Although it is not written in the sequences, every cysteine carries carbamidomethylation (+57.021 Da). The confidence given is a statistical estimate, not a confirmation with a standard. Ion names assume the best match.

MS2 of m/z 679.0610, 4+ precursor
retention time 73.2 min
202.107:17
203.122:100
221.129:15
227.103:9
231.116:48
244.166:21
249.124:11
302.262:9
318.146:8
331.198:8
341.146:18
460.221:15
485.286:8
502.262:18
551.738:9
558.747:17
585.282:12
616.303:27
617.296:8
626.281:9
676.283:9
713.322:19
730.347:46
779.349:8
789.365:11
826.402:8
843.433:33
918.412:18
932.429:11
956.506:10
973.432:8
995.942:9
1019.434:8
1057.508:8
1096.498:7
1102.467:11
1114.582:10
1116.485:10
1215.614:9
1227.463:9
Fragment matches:
* 244.166 = y2
* 331.198 = y3
* 502.262 = y5
* 616.303 = y6
* 730.347 = y7
* 843.433 = y8
* 956.506 = y9
* 1114.582 = y11
* 826.402 = y15++
* 231.116 = b2
* 713.322 = y7-NH3
* 203.122 = a2
* 221.129 = internal FT-CO
* 249.124 = internal FT
Best match: MVFTSSADGGSYICTGTLLNNGNSPK with a sodium ion in place of a proton (+21.982 Da); the site is not settled 40%

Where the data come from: Digestion enzyme: trypsin. The measurements used Q Exactive HF-X as the mass spectrometer and HCD for fragmentation.